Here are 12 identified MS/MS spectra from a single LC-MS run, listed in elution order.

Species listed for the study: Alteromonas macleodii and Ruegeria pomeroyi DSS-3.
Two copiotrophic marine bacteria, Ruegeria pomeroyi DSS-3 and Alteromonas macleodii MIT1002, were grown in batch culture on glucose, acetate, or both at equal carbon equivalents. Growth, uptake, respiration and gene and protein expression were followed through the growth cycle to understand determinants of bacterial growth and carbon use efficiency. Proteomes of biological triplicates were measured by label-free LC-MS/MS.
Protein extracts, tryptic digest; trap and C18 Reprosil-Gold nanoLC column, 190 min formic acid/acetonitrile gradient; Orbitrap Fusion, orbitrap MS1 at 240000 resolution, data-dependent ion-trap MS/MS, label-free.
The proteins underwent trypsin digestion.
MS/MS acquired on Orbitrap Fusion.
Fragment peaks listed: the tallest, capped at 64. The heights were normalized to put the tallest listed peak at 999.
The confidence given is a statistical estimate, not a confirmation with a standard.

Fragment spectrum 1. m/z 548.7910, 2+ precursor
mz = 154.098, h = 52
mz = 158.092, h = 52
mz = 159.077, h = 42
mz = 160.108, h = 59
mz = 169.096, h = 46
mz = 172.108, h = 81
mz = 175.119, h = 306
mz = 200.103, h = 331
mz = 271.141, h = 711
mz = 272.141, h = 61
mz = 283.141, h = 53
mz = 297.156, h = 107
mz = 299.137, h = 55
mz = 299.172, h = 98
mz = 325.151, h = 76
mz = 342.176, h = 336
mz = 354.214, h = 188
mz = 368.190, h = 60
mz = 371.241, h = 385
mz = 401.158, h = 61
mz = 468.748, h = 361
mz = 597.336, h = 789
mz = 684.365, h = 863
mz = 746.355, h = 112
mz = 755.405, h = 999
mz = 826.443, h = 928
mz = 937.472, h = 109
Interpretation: AAQAASPEPVR
Estimated probability: 0.99
Order taken from the database: A1-Q3, P7-E8, P9-V10
Fragment ions:
y1-NH3+	158.092
int AS	159.077
int AQ-CO	172.108
y1+	175.119
int AQ	200.103
b3+	271.141
y5++	299.172
b4-NH3+	325.151
b4+	342.176
y3-NH3+	354.214
y3+	371.241
y9-H2O++	468.748
y5+	597.336
y6+	684.365
y7+	755.405
y8+	826.443
y9-NH3+	937.472

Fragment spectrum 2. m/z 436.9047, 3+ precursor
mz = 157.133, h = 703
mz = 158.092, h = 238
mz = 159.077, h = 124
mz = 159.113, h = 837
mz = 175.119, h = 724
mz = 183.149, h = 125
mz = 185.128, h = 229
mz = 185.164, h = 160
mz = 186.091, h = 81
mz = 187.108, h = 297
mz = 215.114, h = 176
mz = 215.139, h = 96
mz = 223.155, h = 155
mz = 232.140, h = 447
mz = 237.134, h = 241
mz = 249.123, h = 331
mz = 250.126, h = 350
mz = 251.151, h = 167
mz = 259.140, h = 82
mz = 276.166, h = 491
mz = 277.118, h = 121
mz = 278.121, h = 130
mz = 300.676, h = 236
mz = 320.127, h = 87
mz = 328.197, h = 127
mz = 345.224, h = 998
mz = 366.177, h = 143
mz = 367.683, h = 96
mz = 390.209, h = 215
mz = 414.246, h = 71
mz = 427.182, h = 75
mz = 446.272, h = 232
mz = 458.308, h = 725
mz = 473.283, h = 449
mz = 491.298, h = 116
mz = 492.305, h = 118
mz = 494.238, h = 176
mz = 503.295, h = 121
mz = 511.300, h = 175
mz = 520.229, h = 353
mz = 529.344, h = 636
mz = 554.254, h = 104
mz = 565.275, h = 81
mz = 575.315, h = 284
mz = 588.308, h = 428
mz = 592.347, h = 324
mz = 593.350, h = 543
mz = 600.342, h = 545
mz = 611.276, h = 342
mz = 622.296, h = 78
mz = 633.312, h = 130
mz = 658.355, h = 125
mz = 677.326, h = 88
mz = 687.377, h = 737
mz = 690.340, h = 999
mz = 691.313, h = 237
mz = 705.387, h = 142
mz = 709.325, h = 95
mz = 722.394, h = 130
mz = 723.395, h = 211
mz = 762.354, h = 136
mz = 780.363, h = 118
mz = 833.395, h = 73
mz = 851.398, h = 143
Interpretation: VHEQAGSAAILGR
Estimated probability: 0.99
Order taken from the database: V1-H2
Fragment ions:
y1-NH3+	158.092
y1+	175.119
y2-NH3+	215.114
y2+	232.140
b2+	237.134
y3-NH3+	328.197
y3+	345.224
b3+	366.177
y4+	458.308
b4+	494.238
y5+	529.344
b5+	565.275
b6+	622.296
b7-H2O+	691.313
b7+	709.325
b8-H2O+	762.354
b8+	780.363
b9-H2O+	833.395
b9+	851.398

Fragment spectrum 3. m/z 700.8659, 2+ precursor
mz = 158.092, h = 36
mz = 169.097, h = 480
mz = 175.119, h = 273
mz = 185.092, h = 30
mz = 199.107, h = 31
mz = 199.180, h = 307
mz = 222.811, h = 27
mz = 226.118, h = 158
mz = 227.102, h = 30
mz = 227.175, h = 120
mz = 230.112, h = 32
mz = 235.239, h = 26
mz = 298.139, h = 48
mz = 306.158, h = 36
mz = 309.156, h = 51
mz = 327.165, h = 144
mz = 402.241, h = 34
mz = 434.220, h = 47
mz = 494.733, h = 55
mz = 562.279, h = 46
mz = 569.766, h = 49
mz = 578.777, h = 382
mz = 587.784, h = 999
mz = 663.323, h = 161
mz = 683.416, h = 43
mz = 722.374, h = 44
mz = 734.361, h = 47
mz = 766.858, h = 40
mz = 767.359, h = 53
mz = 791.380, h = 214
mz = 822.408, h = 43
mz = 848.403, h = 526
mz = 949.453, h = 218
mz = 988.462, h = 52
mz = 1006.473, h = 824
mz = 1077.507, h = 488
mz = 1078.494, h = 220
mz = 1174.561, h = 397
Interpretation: LIPAGTGGATQQMR
Estimated probability: 0.99
Order taken from the database: none
Fragment ions:
y1-NH3+	158.092
int PA	169.097
y1+	175.119
a2+	199.180
int PAG	226.118
b2+	227.175
int TQ	230.112
y2+	306.158
int PAGT	327.165
y3+	434.220
y10-H2O++	494.733
y4+	562.279
y12-H2O++	578.777
y12++	587.784
y5+	663.323
y6+	734.361
y7+	791.380
y8+	848.403
y9+	949.453
y10-H2O+	988.462
y10+	1006.473
y11+	1077.507
y12+	1174.561

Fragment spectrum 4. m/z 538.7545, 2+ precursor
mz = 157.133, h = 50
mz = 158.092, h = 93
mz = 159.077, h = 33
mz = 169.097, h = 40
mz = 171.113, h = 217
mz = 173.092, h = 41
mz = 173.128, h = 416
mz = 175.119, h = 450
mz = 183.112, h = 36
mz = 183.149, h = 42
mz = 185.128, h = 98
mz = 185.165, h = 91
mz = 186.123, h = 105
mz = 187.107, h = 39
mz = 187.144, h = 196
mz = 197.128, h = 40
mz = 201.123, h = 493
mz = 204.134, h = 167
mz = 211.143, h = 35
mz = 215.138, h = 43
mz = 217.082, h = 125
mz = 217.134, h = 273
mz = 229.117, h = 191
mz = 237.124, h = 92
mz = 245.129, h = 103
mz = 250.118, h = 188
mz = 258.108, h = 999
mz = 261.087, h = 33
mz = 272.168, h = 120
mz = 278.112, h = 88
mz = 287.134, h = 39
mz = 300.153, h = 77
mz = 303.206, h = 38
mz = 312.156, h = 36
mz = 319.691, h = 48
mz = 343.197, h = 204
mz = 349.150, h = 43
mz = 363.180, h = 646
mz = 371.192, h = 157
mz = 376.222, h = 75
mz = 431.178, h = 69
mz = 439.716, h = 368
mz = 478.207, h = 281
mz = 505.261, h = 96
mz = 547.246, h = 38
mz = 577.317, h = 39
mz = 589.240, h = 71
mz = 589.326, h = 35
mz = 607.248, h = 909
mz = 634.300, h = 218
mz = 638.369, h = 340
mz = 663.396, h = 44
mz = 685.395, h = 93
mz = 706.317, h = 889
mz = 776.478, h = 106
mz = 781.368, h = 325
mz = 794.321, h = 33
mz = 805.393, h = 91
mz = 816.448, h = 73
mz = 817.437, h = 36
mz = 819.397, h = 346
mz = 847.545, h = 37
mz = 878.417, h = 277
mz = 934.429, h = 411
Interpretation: AADLVEDGMR
Estimated probability: 0.99
Order taken from the database: G8-M9
Fragment ions:
y1-NH3+	158.092
y1+	175.119
int DL-CO	201.123
int DL	229.117
b3+	258.108
int ADL	300.153
a4+	343.197
y3+	363.180
b4+	371.192
y4+	478.207
y5-H2O+	589.240
y5+	607.248
y6+	706.317
y7+	819.397
y8+	934.429

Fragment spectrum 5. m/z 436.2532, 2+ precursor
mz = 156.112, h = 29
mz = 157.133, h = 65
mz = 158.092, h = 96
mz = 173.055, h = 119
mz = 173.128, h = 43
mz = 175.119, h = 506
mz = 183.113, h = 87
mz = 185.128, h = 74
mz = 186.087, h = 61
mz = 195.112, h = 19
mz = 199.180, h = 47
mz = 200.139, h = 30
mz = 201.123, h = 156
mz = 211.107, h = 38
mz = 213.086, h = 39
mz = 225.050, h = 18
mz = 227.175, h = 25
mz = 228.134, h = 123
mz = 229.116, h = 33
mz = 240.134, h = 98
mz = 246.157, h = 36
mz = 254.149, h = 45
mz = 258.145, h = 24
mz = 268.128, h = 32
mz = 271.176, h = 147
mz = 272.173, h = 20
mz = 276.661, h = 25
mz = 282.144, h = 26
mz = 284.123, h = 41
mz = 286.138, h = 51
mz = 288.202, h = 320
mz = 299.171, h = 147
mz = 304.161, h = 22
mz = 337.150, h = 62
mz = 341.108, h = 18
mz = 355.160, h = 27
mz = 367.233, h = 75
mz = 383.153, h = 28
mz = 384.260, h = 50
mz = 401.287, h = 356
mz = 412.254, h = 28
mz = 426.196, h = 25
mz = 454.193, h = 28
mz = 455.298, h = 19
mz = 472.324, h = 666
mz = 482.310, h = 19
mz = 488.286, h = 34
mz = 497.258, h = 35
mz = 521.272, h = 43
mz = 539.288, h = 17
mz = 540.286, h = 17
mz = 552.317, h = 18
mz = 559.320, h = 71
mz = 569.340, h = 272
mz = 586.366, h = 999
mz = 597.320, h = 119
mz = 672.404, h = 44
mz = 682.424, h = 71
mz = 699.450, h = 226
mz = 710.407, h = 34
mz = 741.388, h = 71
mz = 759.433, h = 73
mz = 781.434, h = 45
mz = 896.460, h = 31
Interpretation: GDLNALIR
Estimated probability: 0.98
Order taken from the database: G1-D2
Fragment ions:
int AL-CO	157.133
y1-NH3+	158.092
b2+	173.055
y1+	175.119
int AL	185.128
int NA	186.087
int LI-CO	199.180
int LN-CO	200.139
int DL-CO	201.123
int LI	227.175
int LN	228.134
int DL	229.116
a3+	258.145
b3-H2O+	268.128
y2-NH3+	271.176
b3+	286.138
y2+	288.202
int LNA	299.171
b4-NH3+	383.153
y3-NH3+	384.260
y3+	401.287
int LNAL	412.254
b5-NH3+	454.193
y4-NH3+	455.298
y4+	472.324
y5-NH3+	569.340
y5+	586.366
y6-NH3+	682.424
y6+	699.450

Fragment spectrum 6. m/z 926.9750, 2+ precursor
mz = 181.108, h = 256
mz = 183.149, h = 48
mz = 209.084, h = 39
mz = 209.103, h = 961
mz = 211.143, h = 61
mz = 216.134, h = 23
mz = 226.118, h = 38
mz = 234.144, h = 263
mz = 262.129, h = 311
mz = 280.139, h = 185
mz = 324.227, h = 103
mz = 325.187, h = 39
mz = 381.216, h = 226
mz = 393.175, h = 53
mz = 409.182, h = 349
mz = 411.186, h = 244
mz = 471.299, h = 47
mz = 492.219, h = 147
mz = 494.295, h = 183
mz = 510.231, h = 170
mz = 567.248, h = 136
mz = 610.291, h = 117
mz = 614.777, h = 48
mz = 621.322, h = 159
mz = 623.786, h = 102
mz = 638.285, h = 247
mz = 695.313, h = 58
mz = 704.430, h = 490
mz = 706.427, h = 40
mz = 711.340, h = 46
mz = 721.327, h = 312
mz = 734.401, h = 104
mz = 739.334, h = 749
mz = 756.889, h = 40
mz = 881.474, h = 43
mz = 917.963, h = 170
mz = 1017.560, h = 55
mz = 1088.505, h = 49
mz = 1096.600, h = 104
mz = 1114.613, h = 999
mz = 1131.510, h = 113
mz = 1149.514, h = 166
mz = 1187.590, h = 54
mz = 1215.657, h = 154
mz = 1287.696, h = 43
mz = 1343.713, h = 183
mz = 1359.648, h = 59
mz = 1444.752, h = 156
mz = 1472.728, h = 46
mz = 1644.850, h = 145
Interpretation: HAAETGATPPSEPILFSK
Estimated probability: 0.99
Order taken from the database: H1-A2, P10-E12, S17-K18
Fragment ions:
a2+	181.108
int PI-CO	183.149
b2+	209.103
int PI	211.143
y2-H2O+	216.134
y2+	234.144
b3-H2O+	262.129
b3+	280.139
int PIL	324.227
y3+	381.216
b4+	409.182
int PPSE	411.186
b5-H2O+	492.219
y4+	494.295
b5+	510.231
b6+	567.248
a7+	610.291
b13-H2O++	614.777
int PPSEPI	621.322
b13++	623.786
b7+	638.285
y6+	704.430
a8+	711.340
b8-H2O+	721.327
b8+	739.334
p-H2O++	917.963
y9+	1017.560
y10-H2O+	1096.600
y10+	1114.613
b12-H2O+	1131.510
b12+	1149.514
y11+	1215.657
y13+	1343.713
b14+	1359.648
y14+	1444.752
b15+	1472.728
y16+	1644.850

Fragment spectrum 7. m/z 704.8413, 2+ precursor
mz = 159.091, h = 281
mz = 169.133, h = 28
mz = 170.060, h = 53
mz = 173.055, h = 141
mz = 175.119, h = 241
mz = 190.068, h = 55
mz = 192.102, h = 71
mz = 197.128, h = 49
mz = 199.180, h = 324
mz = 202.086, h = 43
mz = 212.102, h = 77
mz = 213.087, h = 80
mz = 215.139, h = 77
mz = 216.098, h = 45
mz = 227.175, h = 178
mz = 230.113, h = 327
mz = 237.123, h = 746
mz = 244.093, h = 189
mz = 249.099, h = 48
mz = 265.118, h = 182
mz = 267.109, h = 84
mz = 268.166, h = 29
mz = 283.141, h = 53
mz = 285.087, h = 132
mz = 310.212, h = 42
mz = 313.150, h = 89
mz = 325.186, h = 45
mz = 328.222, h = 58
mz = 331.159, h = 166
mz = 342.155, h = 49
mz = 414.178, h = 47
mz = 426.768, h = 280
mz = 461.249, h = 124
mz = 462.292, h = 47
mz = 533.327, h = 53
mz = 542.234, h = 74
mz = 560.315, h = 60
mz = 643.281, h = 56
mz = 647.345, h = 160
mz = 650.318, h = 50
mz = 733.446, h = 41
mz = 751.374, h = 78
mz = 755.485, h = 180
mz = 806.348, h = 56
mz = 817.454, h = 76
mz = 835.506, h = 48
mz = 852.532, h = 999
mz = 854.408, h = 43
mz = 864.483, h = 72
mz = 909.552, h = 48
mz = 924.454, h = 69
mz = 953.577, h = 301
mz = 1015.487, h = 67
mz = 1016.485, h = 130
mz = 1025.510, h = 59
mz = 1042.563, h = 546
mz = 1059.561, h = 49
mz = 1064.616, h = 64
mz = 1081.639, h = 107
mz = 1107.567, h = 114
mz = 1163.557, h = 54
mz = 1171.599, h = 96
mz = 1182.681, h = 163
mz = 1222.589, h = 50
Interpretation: WDGGEMTVATTIK
Estimated probability: 0.90
Order taken from the database: G3-E5, T7-V8, T10-K13
Fragment ions:
Imm-W	159.091
y4+	462.292
y5+	533.327
y7+	733.446
y8+	864.483
y11+	1107.567
y12+	1222.589
Apparently also in the isolation window: TYYTAGFHEPGAGLSVATNR/3 at m/z 704.68, with y1+ 175.119, b2+ 265.118, y5+ 560.315, y6+ 647.345, y8+ 817.454, y11+ 1042.563, y12+ 1171.599

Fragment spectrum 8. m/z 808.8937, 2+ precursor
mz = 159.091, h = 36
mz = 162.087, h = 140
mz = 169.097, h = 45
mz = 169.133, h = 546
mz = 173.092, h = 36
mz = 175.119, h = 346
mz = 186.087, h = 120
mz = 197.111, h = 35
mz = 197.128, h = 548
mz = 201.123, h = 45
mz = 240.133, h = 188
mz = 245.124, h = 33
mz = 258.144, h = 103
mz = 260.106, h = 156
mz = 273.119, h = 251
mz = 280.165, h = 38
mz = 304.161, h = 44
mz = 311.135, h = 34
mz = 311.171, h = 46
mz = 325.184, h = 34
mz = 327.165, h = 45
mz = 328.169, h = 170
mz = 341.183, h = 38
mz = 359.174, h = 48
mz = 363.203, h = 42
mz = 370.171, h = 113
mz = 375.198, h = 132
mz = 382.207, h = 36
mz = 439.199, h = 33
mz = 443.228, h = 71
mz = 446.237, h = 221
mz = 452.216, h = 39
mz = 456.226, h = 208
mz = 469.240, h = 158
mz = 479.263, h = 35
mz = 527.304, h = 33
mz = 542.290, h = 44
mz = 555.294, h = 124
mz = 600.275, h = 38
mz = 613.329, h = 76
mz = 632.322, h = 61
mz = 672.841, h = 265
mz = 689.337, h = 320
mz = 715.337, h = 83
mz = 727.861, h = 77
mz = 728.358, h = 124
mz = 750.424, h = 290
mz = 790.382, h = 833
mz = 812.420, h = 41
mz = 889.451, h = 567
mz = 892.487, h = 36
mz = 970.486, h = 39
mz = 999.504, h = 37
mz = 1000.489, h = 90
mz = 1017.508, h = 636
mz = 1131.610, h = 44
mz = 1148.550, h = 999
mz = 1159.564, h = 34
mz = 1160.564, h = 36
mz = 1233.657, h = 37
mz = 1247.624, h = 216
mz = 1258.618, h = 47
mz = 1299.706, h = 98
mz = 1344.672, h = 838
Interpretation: SGQPVMQVTGWAAER
Estimated probability: 0.99
Order taken from the database: S1-Q3, G10-W11
Fragment ions:
Imm-W	159.091
int PV-CO	169.133
y1+	175.119
int GQ	186.087
int PV	197.128
int VT	201.123
int VTG-H2O	240.133
a3+	245.124
int VTG	258.144
int MQ	260.106
b3+	273.119
y2+	304.161
int QPV	325.184
int PVM	328.169
int VMQ	359.174
b4+	370.171
y3+	375.198
int GQPV	382.207
y4+	446.237
b5-NH3+	452.216
int QPVM	456.226
b5+	469.240
int PVMQV	555.294
b6+	600.275
y12++	672.841
y6+	689.337
y13-H2O++	727.861
y13-NH3++	728.358
y7+	790.382
y8+	889.451
y9-H2O+	999.504
y9-NH3+	1000.489
y9+	1017.508
y10+	1148.550
y11+	1247.624
y12+	1344.672

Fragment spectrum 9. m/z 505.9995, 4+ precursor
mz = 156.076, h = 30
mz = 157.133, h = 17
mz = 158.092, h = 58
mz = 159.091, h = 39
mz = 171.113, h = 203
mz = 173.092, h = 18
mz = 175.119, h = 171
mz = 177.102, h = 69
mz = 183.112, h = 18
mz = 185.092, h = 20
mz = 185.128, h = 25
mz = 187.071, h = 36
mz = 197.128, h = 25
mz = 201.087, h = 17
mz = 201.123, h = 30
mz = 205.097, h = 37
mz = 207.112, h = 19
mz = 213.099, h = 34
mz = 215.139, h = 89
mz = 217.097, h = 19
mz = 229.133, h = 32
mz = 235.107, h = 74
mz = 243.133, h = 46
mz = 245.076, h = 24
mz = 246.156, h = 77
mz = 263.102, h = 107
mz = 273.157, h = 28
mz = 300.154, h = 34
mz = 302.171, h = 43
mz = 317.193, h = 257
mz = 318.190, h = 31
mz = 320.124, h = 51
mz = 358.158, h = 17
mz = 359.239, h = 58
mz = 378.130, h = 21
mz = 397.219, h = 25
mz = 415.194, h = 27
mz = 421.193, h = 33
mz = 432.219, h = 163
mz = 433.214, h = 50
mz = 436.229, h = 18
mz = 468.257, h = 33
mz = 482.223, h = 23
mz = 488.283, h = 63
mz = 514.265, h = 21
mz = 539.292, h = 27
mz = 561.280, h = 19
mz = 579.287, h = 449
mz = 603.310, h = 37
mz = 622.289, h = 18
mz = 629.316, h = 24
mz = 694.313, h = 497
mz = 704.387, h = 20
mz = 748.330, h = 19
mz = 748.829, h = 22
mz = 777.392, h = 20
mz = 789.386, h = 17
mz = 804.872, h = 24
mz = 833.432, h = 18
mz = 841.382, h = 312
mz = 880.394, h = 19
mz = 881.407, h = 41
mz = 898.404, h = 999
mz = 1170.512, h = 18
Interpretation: LEGILTSHHEDWDEIAR
Estimated probability: 0.99
Order taken from the database: L1-E2, T6-H8, H9-D11
Fragment ions:
y1-NH3+	158.092
Imm-W	159.091
y1+	175.119
a2+	215.139
b2+	243.133
y2+	246.156
b3+	300.154
y3+	359.239
y4+	488.283
y5+	603.310
y12++	748.330
y12++ iso1	748.829
y6+	789.386
y13++	804.872
y15-NH3++	881.407
y9+	1170.512
Apparently also in the isolation window: IGFDFDAAR/2 at m/z 506.25, with b2+ 171.113, y3+ 317.193, y4+ 432.219, y5+ 579.287, y6+ 694.313, y7+ 841.382, y8+ 898.404

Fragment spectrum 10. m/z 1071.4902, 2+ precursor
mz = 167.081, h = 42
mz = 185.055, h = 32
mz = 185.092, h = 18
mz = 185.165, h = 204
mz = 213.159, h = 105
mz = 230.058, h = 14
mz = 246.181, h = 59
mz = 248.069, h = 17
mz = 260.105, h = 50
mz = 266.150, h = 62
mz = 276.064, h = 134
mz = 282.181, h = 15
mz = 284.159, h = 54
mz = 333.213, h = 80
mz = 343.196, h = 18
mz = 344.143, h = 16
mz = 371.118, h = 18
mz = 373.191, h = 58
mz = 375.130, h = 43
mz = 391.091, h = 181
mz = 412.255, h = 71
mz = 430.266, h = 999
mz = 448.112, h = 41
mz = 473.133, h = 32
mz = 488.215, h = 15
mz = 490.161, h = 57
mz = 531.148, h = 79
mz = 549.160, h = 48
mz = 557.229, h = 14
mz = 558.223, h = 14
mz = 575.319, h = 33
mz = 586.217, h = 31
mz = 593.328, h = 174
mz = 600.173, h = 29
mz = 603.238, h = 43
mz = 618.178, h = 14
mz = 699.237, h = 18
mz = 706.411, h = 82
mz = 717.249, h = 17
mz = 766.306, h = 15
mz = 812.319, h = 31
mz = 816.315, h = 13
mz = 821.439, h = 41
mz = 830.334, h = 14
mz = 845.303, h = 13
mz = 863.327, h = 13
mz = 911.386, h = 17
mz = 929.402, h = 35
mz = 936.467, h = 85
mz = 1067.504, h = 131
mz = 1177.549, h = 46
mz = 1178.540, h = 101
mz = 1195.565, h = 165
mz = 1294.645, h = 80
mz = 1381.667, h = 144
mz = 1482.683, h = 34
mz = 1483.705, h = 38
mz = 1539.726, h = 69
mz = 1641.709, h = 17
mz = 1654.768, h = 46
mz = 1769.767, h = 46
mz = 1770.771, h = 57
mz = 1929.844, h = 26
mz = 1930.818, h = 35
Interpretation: IVC(cam)DDGTSVQMDDLYPSVK
Estimated probability: 0.99
Order taken from the database: I1-V2, G6-T7, V18-K19
Fragment ions:
int PS-H2O	167.081
int PS	185.092
a2+	185.165
b2+	213.159
y2+	246.181
int C(cam)D-CO	248.069
int VC(cam)	260.105
int PSV-H2O	266.150
int C(cam)D	276.064
int PSV	284.159
y3+	333.213
int DDL	344.143
b3+	373.191
int VC(cam)D	375.130
int C(cam)DD	391.091
y4-H2O+	412.255
y4+	430.266
int C(cam)DDG	448.112
b4+	488.215
int VC(cam)DD	490.161
y5-H2O+	575.319
y5+	593.328
b5+	603.238
y6+	706.411
y7+	821.439
b8-H2O+	830.334
b9-H2O+	929.402
y8+	936.467
y9+	1067.504
y10-H2O+	1177.549
y10-NH3+	1178.540
y10+	1195.565
y11+	1294.645
y12+	1381.667
y14+	1539.726
y15+	1654.768

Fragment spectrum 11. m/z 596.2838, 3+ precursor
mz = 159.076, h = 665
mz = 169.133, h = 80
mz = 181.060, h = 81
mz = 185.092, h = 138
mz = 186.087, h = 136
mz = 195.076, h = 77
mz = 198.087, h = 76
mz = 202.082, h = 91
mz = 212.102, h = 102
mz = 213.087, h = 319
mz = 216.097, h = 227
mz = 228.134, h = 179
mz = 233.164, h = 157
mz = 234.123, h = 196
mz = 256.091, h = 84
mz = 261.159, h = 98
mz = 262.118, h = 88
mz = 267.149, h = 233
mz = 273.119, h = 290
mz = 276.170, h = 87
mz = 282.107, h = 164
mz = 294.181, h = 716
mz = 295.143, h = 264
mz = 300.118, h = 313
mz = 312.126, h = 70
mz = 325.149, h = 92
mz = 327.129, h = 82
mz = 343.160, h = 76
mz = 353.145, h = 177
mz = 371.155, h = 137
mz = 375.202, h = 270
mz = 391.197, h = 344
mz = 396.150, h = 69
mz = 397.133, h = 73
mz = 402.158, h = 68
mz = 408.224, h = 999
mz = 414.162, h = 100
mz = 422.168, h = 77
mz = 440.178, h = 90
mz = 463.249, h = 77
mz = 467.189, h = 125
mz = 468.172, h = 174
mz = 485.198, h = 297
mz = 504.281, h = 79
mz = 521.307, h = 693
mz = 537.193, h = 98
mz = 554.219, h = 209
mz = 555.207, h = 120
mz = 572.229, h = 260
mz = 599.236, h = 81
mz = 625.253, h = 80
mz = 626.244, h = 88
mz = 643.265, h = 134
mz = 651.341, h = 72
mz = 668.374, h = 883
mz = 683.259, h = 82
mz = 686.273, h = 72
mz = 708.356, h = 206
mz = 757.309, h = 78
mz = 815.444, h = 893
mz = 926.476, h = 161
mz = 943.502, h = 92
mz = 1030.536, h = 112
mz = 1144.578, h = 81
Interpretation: SANPDSANSQFFINFK
Estimated probability: 0.99
Order taken from the database: S1-A2, P4-D5, F15-K16
Fragment ions:
b2+	159.076
int PD-CO	185.092
int AN	186.087
int SQ-H2O	198.087
int NS	202.082
int NP	212.102
int PD	213.087
int SQ	216.097
int IN	228.134
int NF-CO	234.123
b3-NH3+	256.091
y4++	261.159
int NF	262.118
int FF-CO	267.149
b3+	273.119
y2-H2O+	276.170
int PDS-H2O	282.107
y2+	294.181
int FF	295.143
int PDS	300.118
int NPD	327.129
b4-NH3+	353.145
int PDSA	371.155
int FIN	375.202
y3-NH3+	391.197
y3+	408.224
int NPDS	414.162
b5-H2O+	467.189
b5-NH3+	468.172
b5+	485.198
y4-NH3+	504.281
y4+	521.307
b6-H2O+	554.219
b6-NH3+	555.207
b6+	572.229
b7-H2O+	625.253
b7-NH3+	626.244
b7+	643.265
y5+	668.374
b8+	757.309
y6+	815.444
y7-NH3+	926.476
y7+	943.502
y8+	1030.536
y9+	1144.578

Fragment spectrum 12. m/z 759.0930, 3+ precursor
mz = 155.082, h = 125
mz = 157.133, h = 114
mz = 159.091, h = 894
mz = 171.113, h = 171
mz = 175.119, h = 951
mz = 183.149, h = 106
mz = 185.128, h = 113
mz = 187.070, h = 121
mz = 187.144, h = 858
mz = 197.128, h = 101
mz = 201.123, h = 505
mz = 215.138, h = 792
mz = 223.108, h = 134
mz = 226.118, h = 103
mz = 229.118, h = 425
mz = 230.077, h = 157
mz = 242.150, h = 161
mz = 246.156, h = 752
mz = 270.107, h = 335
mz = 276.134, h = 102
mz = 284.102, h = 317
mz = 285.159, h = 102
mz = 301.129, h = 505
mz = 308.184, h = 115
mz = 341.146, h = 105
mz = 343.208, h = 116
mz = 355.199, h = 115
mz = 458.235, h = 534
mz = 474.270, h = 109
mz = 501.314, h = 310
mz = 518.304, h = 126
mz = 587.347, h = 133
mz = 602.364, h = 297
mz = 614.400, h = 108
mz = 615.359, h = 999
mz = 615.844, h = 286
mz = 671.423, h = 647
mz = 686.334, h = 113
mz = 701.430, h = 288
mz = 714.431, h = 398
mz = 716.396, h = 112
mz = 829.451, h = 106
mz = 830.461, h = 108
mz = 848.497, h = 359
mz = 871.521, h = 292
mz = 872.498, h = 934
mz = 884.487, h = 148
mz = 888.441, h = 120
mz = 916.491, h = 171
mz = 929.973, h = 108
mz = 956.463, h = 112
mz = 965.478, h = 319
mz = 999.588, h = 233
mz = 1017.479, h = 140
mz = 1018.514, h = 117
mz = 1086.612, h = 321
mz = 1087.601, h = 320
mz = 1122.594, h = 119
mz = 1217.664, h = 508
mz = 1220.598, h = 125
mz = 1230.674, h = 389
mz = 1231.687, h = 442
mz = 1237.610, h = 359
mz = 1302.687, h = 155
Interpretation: LKDLIQLTLDSYNSGINIVR
Estimated probability: 0.90
Order taken from the database: L1-L9, S11-Y12, N13-S14, N17-V19
Fragment ions:
y1+	175.119
y4+	501.314
y5+	614.400
y6+	671.423
y8+	872.498
y9-NH3+	1018.514
y10+	1122.594
y11-NH3+	1220.598
y11+	1237.610